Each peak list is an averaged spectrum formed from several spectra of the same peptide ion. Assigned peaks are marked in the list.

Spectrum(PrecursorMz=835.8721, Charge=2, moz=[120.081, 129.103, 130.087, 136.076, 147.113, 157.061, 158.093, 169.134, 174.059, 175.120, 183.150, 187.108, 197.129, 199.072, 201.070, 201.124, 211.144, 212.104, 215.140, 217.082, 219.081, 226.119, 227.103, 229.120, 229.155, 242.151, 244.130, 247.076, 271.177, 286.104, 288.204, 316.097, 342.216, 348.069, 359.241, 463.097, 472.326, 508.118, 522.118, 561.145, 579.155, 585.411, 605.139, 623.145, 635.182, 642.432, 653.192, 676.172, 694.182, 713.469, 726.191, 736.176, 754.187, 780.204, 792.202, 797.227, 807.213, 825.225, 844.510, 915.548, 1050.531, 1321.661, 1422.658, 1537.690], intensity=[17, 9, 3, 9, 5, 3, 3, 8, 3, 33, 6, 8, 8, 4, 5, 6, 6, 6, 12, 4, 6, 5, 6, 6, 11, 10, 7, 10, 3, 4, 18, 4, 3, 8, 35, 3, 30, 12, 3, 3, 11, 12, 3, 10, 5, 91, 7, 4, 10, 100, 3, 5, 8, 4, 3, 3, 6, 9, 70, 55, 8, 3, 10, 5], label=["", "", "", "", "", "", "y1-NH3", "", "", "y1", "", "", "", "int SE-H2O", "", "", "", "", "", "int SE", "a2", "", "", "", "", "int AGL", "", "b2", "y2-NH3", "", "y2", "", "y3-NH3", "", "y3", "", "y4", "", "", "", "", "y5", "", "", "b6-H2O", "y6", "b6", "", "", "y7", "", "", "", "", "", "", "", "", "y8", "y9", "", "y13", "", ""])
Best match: MDCSSECAMAGLLALR
Reliability: near certain
Could also be: none
Modified residues: none; Molecular formula: C66H115N19O23S4; Monoisotopic mass: 1669.7296 Da; Intensity explained: 64%; Bonds covered: 12 of 15; Taxon: Escherichia coli; Order not fixed by the main ion series: M1-D2, S4-E6

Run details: Sample: Escherichia coli. Note that fragmentation was by HCD.